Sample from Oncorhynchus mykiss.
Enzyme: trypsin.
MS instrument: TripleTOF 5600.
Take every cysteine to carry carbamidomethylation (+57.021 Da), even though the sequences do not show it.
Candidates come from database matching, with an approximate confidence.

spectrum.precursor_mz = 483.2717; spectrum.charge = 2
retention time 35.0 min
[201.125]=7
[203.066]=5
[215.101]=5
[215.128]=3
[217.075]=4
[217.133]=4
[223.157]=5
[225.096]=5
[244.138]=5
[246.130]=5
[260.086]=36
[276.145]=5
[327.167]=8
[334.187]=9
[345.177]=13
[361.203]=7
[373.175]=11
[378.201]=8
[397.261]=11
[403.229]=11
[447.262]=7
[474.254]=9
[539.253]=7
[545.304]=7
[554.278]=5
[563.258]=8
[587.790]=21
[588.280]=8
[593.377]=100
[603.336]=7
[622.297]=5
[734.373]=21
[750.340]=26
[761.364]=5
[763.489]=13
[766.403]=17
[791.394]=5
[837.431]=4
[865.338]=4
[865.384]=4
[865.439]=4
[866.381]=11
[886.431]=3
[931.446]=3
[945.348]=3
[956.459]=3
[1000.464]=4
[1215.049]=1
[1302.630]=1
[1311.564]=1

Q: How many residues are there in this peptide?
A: Peptide length = 9 residues.

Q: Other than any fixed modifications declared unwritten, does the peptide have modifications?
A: No, none to report.

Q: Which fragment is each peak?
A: 397.261 y3 | 593.377 y5 | 763.489 y7 | 203.066 b2 | 260.086 b3 | 373.175 b4 | 345.177 a4 | 334.187 internal-PVH

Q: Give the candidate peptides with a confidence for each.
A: SDGIPVHLK, probable, 85%